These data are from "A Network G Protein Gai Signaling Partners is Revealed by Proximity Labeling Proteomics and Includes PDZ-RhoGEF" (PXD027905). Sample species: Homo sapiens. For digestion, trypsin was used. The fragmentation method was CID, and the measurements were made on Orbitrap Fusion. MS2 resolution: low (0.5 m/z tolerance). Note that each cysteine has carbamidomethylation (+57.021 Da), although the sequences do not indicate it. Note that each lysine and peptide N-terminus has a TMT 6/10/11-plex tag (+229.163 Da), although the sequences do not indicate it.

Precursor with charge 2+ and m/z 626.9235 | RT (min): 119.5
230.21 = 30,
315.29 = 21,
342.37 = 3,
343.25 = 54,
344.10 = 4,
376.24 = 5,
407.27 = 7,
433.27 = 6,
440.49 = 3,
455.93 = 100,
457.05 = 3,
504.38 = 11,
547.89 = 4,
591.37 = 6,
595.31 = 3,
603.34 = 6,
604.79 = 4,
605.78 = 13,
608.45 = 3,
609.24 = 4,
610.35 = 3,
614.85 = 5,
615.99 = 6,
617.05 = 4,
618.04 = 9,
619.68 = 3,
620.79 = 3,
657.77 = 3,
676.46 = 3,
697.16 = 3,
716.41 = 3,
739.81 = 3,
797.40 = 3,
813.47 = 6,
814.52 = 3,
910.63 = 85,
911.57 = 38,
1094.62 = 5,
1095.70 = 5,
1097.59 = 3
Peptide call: LPPLVAGK
Reliability: 99%
Other possibilities: n/a
Monoisotopic mass: 1251.8320 Da
Bonds covered: 7 of 7
Source protein: Major centromere autoantigen B (CENPB, P07199)
Measured neutral mass: 1251.832 Da
Fragment assignments: {"455.93": "y7++", "910.63": "y7+", "343.25": "b1+", "911.57": "y7+ M+1", "315.29": "a1+", "504.38": "y3+", "618.04": "precursor-H2O++", "407.27": "y6++", "433.27": "y2+", "603.34": "y4+", "813.47": "y6+", "376.24": "y1+", "716.41": "y5+", "814.52": "y6+ M+1"}